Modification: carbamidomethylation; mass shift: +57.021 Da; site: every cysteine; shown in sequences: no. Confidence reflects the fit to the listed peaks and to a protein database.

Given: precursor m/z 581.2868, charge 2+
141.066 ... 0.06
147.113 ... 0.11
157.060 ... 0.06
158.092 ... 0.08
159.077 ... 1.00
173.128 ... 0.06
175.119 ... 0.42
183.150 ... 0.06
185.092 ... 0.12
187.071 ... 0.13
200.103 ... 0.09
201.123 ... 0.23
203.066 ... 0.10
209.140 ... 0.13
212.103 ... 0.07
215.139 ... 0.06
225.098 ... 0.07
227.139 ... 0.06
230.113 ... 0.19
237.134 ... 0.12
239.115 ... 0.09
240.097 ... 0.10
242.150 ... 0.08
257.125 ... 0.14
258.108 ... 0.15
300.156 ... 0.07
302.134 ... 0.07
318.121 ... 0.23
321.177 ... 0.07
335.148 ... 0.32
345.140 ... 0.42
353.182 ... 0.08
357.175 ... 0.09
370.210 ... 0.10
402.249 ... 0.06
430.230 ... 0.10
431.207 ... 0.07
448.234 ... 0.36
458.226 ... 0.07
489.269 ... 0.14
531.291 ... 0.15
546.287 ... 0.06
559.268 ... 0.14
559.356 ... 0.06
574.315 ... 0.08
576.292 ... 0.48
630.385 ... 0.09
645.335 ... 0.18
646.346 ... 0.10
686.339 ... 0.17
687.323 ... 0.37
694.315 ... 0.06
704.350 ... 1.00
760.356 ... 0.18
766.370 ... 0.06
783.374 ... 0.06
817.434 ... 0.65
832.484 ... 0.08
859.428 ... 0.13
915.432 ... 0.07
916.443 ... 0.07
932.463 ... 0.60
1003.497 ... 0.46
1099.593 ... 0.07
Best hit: SAADIQQICR - 0.99
PTMs: only the fixed ones | Elemental formula: C46H80N16O17S | Calculated monoisotopic mass: 1160.5608 Da | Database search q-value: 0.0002 | Neutral mass: 1160.559 Da
Fragment matches: b2-H2O+ (141.066) | y1-NH3+ (158.092) | b2+ (159.077) | y1+ (175.119) | internal AD (187.071) | b3-H2O+ (212.103) | b3+ (230.113) | internal IQ (242.150) | internal QQ (257.125) | internal AAD (258.108) | internal ADI (300.156) | y2-NH3+ (318.121) | y2+ (335.148) | b4+ (345.140) | internal DIQ (357.175) | internal IQQ (370.210) | a5+ (430.230) | y3-NH3+ (431.207) | y3+ (448.234) | b5+ (458.226) | y4-NH3+ (559.268) | y4+ (576.292) | y5-NH3+ (687.323) | y5+ (704.350) | y6+ (817.434) | y7-NH3+ (915.432) | y7-NH3+ isotope (916.443) | y7+ (932.463) | y8+ (1003.497)

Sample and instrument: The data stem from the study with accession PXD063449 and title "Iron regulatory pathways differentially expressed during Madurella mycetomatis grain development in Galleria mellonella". Sampled organism(s): Madurella mycetomatis. Experimental condition: strain: MM55; material: mycelia; treatment: iron limitation; time: 7 days; medium: iron-deplete yeast nitrogen base with glucose and glutamine, pH 6.5; extract: SDS lysate, FASP tryptic digest. Peptides were produced with trypsin as the protease. How were the spectra acquired? On Q Exactive, using HCD.